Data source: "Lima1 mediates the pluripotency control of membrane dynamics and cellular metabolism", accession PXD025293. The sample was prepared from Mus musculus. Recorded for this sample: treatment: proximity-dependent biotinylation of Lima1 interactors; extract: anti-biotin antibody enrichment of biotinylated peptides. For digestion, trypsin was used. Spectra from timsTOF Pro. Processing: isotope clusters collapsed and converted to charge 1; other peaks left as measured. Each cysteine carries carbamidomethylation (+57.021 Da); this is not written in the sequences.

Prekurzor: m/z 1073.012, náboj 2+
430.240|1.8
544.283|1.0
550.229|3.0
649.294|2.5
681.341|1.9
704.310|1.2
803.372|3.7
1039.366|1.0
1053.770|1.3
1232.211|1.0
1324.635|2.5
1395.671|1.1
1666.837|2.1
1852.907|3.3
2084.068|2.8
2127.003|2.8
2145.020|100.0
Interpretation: YEWAVTAPVCSSIHNPTGR (confident, 99%)
Modifications: only the fixed ones
Chemical formula: C94H141N27O29S
Theoretical neutral mass: 2144.0109 Da
Share of listed intensity explained: 92%
Cleavages seen: 9 of 18
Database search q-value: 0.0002
From protein: Protein arginine N-methyltransferase 5 (Prmt5, Q8CIG8)
Taxon: Mus musculus
Observed mass: 2144.009 Da
Ion assignments: 430.240 -> y4; 544.283 -> y5 +N; 681.341 -> y6 +H; 1324.635 -> y12; 1395.671 -> y13 +A; 1666.837 -> y16 +AVT; 1852.907 -> y17 +W; 550.229 -> b4; 649.294 -> b5 +V; 803.372 -> b7-H2O; 2145.020 -> prec